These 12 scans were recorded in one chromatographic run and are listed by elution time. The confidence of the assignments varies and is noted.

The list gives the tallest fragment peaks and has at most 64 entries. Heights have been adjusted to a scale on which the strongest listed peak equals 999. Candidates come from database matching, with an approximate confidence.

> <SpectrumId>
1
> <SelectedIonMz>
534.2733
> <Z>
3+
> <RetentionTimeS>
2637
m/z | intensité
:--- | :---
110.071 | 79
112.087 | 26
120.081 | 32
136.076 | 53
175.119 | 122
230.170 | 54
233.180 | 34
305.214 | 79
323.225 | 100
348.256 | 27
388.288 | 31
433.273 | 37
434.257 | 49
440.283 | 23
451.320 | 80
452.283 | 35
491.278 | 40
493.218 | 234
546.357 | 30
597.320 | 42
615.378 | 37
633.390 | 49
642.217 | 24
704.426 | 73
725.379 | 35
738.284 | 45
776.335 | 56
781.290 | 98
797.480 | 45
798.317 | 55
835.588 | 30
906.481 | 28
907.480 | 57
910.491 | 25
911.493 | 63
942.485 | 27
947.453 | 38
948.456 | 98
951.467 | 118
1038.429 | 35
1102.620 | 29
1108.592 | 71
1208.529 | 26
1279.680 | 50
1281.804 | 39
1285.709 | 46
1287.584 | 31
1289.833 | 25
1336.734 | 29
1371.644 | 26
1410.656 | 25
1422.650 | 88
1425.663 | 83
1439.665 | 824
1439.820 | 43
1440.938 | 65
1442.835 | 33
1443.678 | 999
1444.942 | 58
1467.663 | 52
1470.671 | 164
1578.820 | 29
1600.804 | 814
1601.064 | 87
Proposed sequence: [+304.2071]-AGLSAVPADAC[+57.0215]SR plus a sodium ion in place of a proton (+21.982 Da), site not determined (0.40)
Marked peaks: y1 (175.12) | y4 (493.22) | y7 (798.32) | b2 (433.27) | b3 (546.36) | b4 (633.39) | b5 (704.43) | b9 (1108.59) | y7-NH3 (781.29) | y10-NH3 (1038.43) | y12-NH3 (1208.53) | b4-H2O (615.38) | a1 (348.26) | p (1600.80) | Imm-R-NH3 (112.09) | cleaved tag (305.21)

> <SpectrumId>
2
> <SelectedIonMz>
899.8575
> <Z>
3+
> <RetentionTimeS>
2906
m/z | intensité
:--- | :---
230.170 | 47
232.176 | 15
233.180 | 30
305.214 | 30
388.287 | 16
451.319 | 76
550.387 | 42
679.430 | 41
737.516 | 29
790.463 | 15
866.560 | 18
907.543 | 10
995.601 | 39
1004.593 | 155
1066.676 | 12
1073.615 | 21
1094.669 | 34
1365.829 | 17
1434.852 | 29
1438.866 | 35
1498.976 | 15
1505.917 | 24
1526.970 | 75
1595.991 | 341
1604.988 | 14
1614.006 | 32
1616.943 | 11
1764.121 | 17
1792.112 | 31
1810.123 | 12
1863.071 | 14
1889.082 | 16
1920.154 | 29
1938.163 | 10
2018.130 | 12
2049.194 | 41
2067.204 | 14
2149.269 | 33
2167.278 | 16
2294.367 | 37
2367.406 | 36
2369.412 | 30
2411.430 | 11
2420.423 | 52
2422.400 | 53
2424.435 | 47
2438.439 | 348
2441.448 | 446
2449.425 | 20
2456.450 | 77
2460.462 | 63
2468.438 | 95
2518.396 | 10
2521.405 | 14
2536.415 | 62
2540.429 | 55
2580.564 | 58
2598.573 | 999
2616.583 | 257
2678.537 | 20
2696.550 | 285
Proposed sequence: [+304.2071]-K[+304.2071]EEVK[+304.2071]S[+79.9663]PVEEVK[+304.2071] (0.99)
Backbone bonds with an ion: 10 of 11; Protein: Neurofilament heavy polypeptide (Nefh, P16884); Organism: Rattus norvegicus
Marked peaks: y1 (451.32) | y2 (550.39) | y3 (679.43) | y5 (907.54) | y6 (1004.59) | b1 (737.52) | b2 (866.56) | b3 (995.60) | b4 (1094.67) | b5 (1526.97) | y4-H2O (790.46) | y7-H3PO4 (1073.62) | y8-H3PO4 (1505.92) | y9-H3PO4 (1604.99) | y11-H3PO4 (1863.07) | b6-H3PO4 (1595.99) | b8-H3PO4 (1792.11) | b11-H3PO4 (2149.27) | a4 (1066.68) | a5 (1498.98) | cleaved tag (305.21)

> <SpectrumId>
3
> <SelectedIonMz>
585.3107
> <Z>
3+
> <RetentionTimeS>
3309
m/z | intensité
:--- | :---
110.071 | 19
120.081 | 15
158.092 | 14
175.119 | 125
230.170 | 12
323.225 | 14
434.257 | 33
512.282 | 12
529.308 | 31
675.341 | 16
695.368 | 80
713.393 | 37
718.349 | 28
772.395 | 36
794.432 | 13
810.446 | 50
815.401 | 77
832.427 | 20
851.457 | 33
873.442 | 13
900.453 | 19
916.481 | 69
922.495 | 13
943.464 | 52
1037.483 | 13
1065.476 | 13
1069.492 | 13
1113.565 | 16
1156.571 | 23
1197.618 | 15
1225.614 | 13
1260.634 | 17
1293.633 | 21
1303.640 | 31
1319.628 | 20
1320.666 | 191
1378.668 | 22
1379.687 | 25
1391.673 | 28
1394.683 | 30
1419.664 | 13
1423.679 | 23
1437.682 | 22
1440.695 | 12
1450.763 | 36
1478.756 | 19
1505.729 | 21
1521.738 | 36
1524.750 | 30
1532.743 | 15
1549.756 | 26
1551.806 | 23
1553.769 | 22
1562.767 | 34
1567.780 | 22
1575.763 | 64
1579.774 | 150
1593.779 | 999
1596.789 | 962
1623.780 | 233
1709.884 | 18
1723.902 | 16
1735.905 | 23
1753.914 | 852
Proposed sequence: unidentified

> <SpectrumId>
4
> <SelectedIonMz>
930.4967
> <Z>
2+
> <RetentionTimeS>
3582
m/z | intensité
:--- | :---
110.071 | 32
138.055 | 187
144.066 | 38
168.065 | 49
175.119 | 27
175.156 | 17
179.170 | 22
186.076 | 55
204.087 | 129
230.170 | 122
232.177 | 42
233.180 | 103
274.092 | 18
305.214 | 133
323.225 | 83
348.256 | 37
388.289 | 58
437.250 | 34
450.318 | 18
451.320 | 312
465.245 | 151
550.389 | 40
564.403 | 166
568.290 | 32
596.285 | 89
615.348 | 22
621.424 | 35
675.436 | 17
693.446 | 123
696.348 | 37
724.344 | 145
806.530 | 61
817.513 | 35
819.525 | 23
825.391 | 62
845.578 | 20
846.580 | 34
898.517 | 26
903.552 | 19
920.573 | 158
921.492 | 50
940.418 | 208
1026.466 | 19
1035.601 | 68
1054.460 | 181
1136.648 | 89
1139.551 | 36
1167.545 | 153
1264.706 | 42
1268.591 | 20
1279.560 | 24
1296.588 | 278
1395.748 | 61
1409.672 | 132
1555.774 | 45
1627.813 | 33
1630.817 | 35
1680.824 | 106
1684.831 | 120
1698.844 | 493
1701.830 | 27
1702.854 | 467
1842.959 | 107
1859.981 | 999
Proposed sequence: [+304.2071]-C[+57.0215]MQTDNLELK[+304.2071] (0.99)
Backbone bonds with an ion: 9 of 9; Termini: one end was not made by the enzyme
Marked peaks: y1 (451.32) | y2 (564.40) | y3 (693.45) | y4 (806.53) | y5 (920.57) | y6 (1035.60) | y7 (1136.65) | y8 (1264.71) | y9 (1395.75) | b1 (465.25) | b2 (596.29) | b3 (724.34) | b4 (825.39) | b5 (940.42) | b6 (1054.46) | b7 (1167.55) | b8 (1296.59) | b9 (1409.67) | y3-H2O (675.44) | y5-NH3 (903.55) | b8-NH3 (1279.56) | a1 (437.25) | a2 (568.29) | a3 (696.35) | a6 (1026.47) | a7 (1139.55) | a8 (1268.59) | p-H2O²⁺ (921.49) | p (1859.98) | cleaved tag (305.21)

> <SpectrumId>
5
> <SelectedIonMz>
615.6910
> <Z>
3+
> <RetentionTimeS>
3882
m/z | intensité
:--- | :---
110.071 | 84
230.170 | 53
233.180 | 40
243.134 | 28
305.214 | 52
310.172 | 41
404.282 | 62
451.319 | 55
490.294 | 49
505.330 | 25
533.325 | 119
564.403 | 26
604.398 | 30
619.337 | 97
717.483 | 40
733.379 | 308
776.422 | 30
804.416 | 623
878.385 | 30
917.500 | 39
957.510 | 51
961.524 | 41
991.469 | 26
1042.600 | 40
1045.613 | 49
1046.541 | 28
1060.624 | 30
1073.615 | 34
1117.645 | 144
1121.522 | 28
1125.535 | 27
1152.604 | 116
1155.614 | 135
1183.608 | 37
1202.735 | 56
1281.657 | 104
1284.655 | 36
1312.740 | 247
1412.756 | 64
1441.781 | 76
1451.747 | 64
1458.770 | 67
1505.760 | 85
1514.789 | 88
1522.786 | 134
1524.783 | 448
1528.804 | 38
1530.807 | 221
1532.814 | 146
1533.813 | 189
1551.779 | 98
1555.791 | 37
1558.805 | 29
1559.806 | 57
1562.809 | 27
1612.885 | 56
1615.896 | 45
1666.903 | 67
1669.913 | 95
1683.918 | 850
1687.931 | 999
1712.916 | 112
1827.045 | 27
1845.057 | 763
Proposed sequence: no peptide assigned

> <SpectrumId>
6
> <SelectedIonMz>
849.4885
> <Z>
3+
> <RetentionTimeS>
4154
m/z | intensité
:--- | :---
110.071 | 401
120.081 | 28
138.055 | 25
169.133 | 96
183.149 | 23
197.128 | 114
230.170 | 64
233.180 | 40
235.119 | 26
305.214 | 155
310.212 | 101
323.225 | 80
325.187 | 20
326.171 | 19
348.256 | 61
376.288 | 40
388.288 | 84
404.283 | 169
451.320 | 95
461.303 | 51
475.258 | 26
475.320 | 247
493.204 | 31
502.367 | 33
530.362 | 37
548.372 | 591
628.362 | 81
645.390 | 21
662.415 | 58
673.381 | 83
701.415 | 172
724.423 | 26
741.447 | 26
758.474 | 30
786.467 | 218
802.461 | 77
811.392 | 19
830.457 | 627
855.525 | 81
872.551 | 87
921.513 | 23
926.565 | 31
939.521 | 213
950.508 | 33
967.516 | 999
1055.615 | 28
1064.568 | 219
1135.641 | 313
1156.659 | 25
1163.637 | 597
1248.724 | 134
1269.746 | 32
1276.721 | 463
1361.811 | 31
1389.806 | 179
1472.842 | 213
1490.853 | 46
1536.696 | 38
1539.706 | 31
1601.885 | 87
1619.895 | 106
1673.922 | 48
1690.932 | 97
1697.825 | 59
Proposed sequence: [+304.2071]-VAPEEHPT[-18.0106]LLTEAPLNPK[+304.2071] (0.55); else [+304.2071]-VAPEEHPTLLT[-18.0106]EAPLNPK[+304.2071] (0.20); else [+304.2071]-VAPEEHPTLLTE[-18.0106]APLNPK[+304.2071] (0.05)
The peaks do not settle the modification site.
Marked peaks (top candidate): y1 (451.32) | y2 (548.37) | y3 (662.42) | y5 (872.55) | b1 (404.28) | b2 (475.32) | b4 (701.42) | b5 (830.46) | b6 (967.52) | b7 (1064.57) | y2-H2O (530.36) | y3-NH3 (645.39) | y4-NH3 (758.47) | y5-NH3 (855.53) | y6-NH3 (926.57) | y8-NH3 (1156.66) | y9-NH3 (1269.75) | b6-H2O²⁺ (475.26) | a1 (376.29) | a5 (802.46) | a6 (939.52) | T[-18.0106]L-CO internal (169.13) | T[-18.0106]L internal (197.13) | HP internal (235.12) | T[-18.0106]LL internal (310.21) | PLN internal (325.19) | PEEH internal (493.20) | Imm-H (110.07) | cleaved tag (305.21)

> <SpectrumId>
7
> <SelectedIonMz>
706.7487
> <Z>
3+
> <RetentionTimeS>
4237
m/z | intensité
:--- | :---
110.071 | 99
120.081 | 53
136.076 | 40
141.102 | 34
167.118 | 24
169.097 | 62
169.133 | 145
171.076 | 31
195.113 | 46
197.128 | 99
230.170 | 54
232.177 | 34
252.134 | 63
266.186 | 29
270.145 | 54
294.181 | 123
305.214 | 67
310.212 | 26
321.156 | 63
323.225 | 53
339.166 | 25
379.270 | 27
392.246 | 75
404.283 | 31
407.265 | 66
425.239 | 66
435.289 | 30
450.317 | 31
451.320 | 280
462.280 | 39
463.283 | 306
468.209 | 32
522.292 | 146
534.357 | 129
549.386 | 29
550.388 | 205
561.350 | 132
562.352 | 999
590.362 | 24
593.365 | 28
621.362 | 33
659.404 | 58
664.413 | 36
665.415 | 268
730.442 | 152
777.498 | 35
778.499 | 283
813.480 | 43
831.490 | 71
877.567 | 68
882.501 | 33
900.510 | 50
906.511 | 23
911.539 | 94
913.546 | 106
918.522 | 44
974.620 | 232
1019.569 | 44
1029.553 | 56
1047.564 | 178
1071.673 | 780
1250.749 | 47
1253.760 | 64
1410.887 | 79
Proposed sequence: [+304.2071]-SAVPATSEPPVLDVK[+304.2071] (0.99)
Backbone bonds with an ion: 14 of 14; Protein: Cytochrome b-c1 complex subunit Rieske, mitochondrial (Uqcrfs1, P20788); Organism: Rattus norvegicus; Termini: one end was not made by the enzyme
Marked peaks: y1 (451.32) | y2 (550.39) | y3 (665.42) | y4 (778.50) | y5 (877.57) | y6 (974.62) | y7 (1071.67) | b1 (392.25) | b2 (463.28) | b3 (562.35) | b4 (659.40) | b5 (730.44) | b6 (831.49) | b7 (918.52) | b8 (1047.56) | b6-H2O (813.48) | b7-H2O (900.51) | b8-H2O (1029.55) | a2 (435.29) | a3 (534.36) | a8 (1019.57) | PA-CO internal (141.10) | PP-CO internal (167.12) | PA internal (169.10) | VP-CO internal (169.13) | PP internal (195.11) | VP internal (197.13) | PAT-H2O internal (252.13) | PAT internal (270.15) | PPV internal (294.18) | PVL internal (310.21) | PPVL internal (407.27) | PVLD internal (425.24) | PPVLD internal (522.29) | PPVLDV internal (621.36) | cleaved tag (305.21)

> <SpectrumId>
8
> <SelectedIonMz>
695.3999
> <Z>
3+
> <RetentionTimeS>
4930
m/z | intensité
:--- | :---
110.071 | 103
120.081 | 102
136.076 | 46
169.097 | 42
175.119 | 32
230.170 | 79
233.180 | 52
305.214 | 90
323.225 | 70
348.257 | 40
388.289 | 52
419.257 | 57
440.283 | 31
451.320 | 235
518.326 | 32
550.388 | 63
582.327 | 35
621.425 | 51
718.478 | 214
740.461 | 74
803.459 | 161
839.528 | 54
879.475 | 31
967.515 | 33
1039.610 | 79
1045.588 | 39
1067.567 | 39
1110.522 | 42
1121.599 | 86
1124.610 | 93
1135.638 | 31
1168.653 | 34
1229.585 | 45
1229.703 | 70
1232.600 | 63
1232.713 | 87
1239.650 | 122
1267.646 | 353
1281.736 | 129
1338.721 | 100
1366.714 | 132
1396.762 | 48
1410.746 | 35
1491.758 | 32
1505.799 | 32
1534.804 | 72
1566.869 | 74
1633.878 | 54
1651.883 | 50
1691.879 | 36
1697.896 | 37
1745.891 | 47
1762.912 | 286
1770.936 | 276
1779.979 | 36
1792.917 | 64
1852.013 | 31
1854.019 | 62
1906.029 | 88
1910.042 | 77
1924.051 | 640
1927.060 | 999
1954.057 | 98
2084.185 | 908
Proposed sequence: [+304.2071]-NVGLDIEAEVPAVK[+304.2071] + a sodium ion in place of a proton (+21.982 Da) (site open) (0.90)
Protein: T-complex protein 1 subunit theta (Cct8, D4ACB8); Organism: Rattus norvegicus
Marked peaks: y1 (451.32) | y2 (550.39) | y3 (621.43) | y4 (718.48) | y8 (1168.65) | y9 (1281.74) | y10 (1396.76) | y12 (1566.87) | b1 (419.26) | b2 (518.33) | b5 (803.46) | b7 (1067.57) | b9 (1267.65) | b10 (1366.71) | b12 (1534.80) | b13 (1633.88) | a9 (1239.65) | a10 (1338.72) | p (2084.19) | cleaved tag (305.21)

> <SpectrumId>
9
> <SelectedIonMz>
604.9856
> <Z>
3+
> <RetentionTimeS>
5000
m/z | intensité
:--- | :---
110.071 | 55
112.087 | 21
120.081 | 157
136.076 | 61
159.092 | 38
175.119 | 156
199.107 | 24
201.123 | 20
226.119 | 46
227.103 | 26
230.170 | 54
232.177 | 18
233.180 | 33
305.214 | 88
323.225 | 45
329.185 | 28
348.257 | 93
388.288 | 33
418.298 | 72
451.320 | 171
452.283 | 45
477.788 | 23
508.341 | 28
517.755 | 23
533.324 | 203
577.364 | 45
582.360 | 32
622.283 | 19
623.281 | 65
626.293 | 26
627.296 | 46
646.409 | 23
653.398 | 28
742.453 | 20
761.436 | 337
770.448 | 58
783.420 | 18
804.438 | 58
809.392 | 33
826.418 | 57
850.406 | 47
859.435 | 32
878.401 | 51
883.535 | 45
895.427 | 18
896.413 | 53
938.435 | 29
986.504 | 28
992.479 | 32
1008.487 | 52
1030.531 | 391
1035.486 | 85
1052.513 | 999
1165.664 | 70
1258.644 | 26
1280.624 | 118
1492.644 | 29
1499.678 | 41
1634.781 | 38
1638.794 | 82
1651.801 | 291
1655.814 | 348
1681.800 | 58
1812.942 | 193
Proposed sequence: [+304.2071]-LDIDPETITWQR with a sodium ion in place of a proton (+21.982 Da) (unlocalised) (0.90)
Marked peaks: y1 (175.12) | y6 (804.44) | y8 (1052.51) | y10 (1280.62) | b1 (418.30) | b2 (533.32) | b3 (646.41) | b4 (761.44) | y7-NH3 (938.44) | y8-NH3 (1035.49) | y8-H2O²⁺ (517.76) | p (1812.94) | Imm-R-NH3 (112.09) | Imm-W (159.09) | cleaved tag (305.21)

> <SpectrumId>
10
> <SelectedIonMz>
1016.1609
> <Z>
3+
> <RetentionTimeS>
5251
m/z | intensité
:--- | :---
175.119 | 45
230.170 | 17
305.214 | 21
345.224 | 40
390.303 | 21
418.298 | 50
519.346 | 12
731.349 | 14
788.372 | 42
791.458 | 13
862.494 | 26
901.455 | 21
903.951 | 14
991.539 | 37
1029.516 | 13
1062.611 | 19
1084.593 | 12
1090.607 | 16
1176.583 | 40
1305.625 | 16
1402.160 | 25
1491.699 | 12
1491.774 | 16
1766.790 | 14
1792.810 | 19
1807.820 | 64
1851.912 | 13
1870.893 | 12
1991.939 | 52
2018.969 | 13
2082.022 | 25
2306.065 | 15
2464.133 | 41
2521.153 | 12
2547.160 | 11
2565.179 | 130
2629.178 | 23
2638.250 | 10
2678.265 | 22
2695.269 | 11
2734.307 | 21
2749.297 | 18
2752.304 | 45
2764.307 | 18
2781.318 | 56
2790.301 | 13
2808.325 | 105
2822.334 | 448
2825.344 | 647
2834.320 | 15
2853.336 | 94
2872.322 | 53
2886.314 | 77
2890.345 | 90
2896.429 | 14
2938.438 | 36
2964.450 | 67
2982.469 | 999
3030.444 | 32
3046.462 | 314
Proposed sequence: unknown

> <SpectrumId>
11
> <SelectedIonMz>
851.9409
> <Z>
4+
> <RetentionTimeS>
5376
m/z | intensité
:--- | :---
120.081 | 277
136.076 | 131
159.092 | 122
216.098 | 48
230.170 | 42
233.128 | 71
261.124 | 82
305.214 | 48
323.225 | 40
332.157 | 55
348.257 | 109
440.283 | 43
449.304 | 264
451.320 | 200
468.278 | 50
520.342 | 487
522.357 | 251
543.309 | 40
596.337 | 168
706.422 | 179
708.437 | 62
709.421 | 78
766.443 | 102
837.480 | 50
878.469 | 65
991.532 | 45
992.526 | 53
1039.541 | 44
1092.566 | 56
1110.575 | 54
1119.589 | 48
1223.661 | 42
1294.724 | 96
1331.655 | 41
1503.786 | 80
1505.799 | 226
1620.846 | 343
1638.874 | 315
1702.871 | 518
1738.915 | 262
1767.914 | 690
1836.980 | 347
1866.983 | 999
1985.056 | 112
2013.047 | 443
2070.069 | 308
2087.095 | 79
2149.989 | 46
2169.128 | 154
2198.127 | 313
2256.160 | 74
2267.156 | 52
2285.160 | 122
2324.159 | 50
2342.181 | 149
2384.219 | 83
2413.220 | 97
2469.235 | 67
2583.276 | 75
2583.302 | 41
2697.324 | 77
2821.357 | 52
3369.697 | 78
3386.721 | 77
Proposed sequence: [+304.2071]-SGAFGHLFRPDN[+0.9840]FIFGQSGAGNNWAK[+304.2071] (0.25); else [+304.2071]-SGAFGHLFRPDNFIFGQSGAGN[+0.9840]NWAK[+304.2071] (0.15); else [+304.2071]-SGAFGHLFRPDNFIFGQSGAGNN[+0.9840]WAK[+304.2071] (0.10)
The peaks do not settle the modification site.
Marked peaks (top candidate): y1 (451.32) | y2 (522.36) | y3 (708.44) | b21 (2469.24) | b22 (2583.28) | b23 (2697.32) | y19-H2O (2413.22) | b19-NH3 (2324.16) | p²⁺ (1702.87) | Imm-F (120.08) | Imm-W (159.09) | cleaved tag (305.21)

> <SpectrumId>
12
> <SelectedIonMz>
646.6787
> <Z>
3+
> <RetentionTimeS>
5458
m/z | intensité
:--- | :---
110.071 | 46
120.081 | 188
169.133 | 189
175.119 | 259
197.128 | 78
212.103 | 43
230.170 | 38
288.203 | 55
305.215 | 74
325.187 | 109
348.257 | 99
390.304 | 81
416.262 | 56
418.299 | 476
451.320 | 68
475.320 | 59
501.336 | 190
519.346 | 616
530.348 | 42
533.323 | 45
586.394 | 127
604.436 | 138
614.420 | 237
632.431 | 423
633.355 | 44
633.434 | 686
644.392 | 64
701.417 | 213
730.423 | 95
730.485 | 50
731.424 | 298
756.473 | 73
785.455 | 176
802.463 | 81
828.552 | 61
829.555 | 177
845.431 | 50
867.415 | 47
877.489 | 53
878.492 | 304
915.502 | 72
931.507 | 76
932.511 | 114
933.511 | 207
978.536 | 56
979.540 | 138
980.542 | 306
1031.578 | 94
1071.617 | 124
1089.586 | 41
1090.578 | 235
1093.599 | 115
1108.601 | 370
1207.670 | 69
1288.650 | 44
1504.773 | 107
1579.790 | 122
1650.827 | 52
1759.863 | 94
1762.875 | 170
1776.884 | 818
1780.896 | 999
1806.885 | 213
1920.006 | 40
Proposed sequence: [+304.2071]-EQAPDSVEGLLNALR, carrying a sodium ion in place of a proton (+21.982 Da) at an undetermined site (0.40)
Marked peaks: y1 (175.12) | y2 (288.20) | y7 (756.47) | y10 (1071.62) | y14 (1504.77) | b3 (633.36) | b5 (867.42) | b12 (1579.79) | b13 (1650.83) | y12-NH3 (1288.65) | cleaved tag (305.22)

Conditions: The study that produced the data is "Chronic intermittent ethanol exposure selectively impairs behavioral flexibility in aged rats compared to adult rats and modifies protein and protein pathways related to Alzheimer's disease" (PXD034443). Species: Rattus norvegicus. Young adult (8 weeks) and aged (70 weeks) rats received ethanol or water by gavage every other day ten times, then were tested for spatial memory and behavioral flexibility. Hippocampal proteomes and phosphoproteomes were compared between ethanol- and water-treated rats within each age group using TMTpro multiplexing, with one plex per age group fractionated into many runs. Experimental condition: material: hippocampus; time: aged (70 weeks old at start); tmt mix: ethanol gavage and water gavage rats; fraction: 23. Cleavage enzyme: trypsin. The peptides were measured on Q Exactive HF.